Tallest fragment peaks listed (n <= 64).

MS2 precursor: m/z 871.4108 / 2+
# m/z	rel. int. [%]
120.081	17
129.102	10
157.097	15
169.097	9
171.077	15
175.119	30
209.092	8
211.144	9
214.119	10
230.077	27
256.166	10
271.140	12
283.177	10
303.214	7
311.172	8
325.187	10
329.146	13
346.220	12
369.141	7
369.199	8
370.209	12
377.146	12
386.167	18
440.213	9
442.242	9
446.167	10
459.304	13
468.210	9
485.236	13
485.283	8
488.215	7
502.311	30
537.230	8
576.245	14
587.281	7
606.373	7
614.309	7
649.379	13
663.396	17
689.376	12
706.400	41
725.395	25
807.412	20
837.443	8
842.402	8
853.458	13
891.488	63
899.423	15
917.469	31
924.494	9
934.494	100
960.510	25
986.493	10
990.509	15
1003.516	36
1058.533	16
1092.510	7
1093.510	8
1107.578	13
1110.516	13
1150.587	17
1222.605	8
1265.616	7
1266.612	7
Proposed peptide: VGVNDFC[Carbamidomethyl]P[Oxidation]MGFGVK[Carbamyl]R
Estimated confidence: 0.75
Runners-up: VGVNDFC[Carbamidomethyl]PM[Oxidation]GFGVK[Carbamyl]R (0.10)
The doubt is over which residue is modified.
Measured neutral mass: 1740.807 Da
Labelled peaks, assuming the first: y(6) 706.400, y(1) 175.119, y(4) 502.311, int GVND 386.167, Imm-F 120.081, b(2) 157.097, b(5) 485.236, int VND 329.146, y(9) 1110.516, y(5) 649.379, int GVN 271.140, b(4) 370.209, int NDF 377.146, y(2) 346.220, y(6)-NH3 689.376, b(3) 256.166, a(2) 129.102, b(5)-NH3 468.210, y(7) 837.443, y(4)-NH3 485.283

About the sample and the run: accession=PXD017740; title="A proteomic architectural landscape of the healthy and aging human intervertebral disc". Organism of origin: Homo sapiens. Sample details: material: intervertebral disc; extract: 4M guanidine hydrochloride extract, tryptic peptides; fraction: high pH reversed-phase fraction 2. Digestion was done with trypsin. Spectra were recorded on Orbitrap Fusion Lumos using HCD fragmentation.